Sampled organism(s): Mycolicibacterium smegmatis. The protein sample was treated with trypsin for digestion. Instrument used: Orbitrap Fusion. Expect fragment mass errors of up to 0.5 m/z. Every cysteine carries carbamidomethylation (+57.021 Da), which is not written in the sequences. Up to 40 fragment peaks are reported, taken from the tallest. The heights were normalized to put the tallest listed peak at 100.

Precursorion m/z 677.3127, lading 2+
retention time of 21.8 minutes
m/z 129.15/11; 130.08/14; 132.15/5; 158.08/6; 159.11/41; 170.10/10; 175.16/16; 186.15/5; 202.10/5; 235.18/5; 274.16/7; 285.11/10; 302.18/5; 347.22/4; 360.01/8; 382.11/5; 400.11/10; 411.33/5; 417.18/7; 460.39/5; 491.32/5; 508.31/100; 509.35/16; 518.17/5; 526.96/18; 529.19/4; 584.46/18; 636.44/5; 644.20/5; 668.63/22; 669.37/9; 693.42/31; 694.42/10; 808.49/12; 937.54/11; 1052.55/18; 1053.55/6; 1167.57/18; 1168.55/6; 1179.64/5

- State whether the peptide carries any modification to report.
  The answer is no.

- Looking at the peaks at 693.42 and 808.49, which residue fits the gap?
  The residue matching the gap of 115.07 is aspartate (D), residue mass 115.03.

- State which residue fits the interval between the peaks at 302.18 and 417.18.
  The interval measures 115.00 and matches aspartate (D), residue mass 115.03.

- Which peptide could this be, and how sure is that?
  {"WDDEDGKPHVR": "very high, 99%"}

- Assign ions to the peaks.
  175.16 [y(1)], 411.33 [y(3)], 508.31 [y(4)], 636.44 [y(5)], 693.42 [y(6)], 347.22 [y(6)++], 808.49 [y(7)], 937.54 [y(8)], 1052.55 [y(9)], 526.96 [y(9)++], 1167.57 [y(10)], 584.46 [y(10)++], 302.18 [b(2)], 417.18 [b(3)], 1179.64 [b(10)], 158.08 [y(1)-NH3], 491.32 [y(4)-NH3], 460.39 [y(8)-H2O++], 285.11 [b(2)-NH3], 400.11 [b(3)-NH3], 529.19 [b(4)-NH3], 644.20 [b(5)-NH3], 518.17 [a(4)], 668.63 [precursor-H2O++], 509.35 [y(4) 13C], 694.42 [y(6) 13C], 1053.55 [y(9) 13C], 1168.55 [y(10) 13C]

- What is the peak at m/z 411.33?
  The signal at m/z 411.33 corresponds to y(3), namely the last 3 residues (HVR), charge 1+.

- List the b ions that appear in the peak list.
  b2, b3 and b10.

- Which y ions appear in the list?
  y1, y3, y4, y5, y6, y7, y8, y9 and y10.